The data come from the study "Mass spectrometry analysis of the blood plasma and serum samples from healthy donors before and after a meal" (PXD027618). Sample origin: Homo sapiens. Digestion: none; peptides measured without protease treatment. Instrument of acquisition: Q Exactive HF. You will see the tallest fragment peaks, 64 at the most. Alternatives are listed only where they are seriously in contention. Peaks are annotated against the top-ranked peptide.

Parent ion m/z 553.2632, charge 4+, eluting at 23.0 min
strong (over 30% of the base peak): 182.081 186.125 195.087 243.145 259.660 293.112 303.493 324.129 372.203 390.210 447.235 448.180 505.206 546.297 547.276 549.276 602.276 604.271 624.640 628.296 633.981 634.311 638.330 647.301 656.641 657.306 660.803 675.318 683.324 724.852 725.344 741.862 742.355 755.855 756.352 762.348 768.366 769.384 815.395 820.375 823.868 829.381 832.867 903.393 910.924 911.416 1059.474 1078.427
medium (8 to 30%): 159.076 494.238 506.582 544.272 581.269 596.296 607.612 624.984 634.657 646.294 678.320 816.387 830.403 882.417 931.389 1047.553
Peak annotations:
ion	m/z
SA internal	159.076
y1	182.081
GK internal	186.125
GH internal	195.087
b3	243.145
y2-H2O	293.112
GHE internal	324.129
b4-H2O	372.203
b4	390.210
b5	447.235
y3	448.180
y9-H2O^2	494.238
y4	505.206
b6	546.297
y5	604.271
y16^3	607.612
b18^3	633.981
b18^3 iso1	634.311
y17^3	656.641
y6-H2O	657.306
b12^2	660.803
y6	675.318
b13^2	724.852
y7	762.348
b14^2	768.366
y14-H2O^2	823.868
y14^2	832.867
y15^2	882.417
y16^2	910.924
Peptide call: GGKFGVEQDRMDKSAVGHEY
P(correct): 99%
Also possible: none found
Elemental formula: C94H144N28O32S
Cleavages seen: 12 of 19
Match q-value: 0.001
Protein match: Src substrate cortactin (CTTN, Q14247)
Neutral mass: 2209.024 Da